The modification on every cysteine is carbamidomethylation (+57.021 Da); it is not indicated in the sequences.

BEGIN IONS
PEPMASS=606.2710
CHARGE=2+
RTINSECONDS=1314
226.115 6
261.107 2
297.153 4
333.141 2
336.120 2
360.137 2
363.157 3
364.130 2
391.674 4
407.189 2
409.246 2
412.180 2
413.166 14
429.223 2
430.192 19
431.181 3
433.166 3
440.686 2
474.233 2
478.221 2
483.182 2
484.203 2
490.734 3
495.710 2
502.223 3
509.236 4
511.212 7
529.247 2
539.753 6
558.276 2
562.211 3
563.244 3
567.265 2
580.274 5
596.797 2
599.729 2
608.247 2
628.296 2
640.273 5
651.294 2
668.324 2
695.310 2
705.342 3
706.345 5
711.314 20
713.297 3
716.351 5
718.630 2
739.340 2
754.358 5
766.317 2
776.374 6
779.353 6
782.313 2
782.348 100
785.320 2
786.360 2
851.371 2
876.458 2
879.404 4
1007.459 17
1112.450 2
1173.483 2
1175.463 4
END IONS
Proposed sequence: MPGPEQAAPQAD
Conf.: 85%
Modifications: none; Calculated monoisotopic mass: 1210.5288 Da; Mass error: -1.1 ppm; Bonds covered: 5 of 11; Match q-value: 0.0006; Protein: Copper resistance protein B (CCNA_01016, A0A0H3C699); Species: Caulobacter vibrioides; Measured neutral mass: 1210.527 Da; Cleavage: one end was not made by the enzyme
Identified fragments: 782.348: b8, 711.314: b7, 430.192: y4, 1007.459: b10, 413.166: y4-17, 640.273: b6, 580.274: internal PGPEQA, 754.358: a8, 297.153: internal APQ, 879.404: b9, 509.236: internal PGPEQ, 333.141: y3, 412.180: y4-18, 484.203: y5-17

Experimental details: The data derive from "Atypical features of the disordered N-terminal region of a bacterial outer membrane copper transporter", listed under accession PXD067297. The sample under study is from Caulobacter vibrioides NA1000. Sample conditions: strain: NA1000; medium: PYE. The sample was digested using trypsin. Instrument for these spectra: timsTOF Pro.